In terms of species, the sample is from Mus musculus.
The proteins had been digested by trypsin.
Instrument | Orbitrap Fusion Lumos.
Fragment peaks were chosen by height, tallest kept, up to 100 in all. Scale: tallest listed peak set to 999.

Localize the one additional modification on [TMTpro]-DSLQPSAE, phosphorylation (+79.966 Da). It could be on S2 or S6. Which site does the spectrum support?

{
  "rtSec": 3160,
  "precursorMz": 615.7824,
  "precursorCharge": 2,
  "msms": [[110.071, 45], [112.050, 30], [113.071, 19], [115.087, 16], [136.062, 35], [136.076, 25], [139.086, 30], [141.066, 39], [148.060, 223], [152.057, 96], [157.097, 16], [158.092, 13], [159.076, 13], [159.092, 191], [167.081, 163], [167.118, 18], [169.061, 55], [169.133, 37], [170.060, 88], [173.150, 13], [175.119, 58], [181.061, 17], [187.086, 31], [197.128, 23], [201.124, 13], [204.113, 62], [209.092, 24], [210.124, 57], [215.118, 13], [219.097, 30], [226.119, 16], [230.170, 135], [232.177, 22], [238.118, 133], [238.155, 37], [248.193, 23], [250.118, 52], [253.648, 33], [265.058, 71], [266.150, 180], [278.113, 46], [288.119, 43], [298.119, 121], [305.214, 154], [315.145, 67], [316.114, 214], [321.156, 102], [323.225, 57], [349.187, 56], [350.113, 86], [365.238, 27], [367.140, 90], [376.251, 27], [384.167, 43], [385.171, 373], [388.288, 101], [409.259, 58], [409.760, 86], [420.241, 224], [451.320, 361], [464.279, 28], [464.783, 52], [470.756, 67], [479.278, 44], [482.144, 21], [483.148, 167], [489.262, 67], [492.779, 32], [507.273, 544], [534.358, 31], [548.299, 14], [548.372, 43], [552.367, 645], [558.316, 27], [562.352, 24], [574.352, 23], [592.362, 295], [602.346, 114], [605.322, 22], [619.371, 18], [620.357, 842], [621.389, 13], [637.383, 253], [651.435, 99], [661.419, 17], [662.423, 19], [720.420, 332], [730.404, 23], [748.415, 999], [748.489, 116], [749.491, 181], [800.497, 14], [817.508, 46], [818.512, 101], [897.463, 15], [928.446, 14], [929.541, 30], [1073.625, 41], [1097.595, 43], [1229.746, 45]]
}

The modification resides on S6; written in full, [TMTpro]-DSLQPS[Phospho]AE. b2 at 507.273, b3 at 620.357 and b4 at 748.415 will fit S6 but will not fit S2.

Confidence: confident
Peak labels: 148.060: y1, 219.097: y2, 288.119: y3-98, 305.214: cleaved tag, 385.171: y4-98, 420.241: b1, 479.278: a2, 483.148: y4, 489.262: b2-18, 507.273: b2, 592.362: a3, 602.346: b3-18, 620.357: b3, 720.420: a4, 730.404: b4-18, 748.415: b4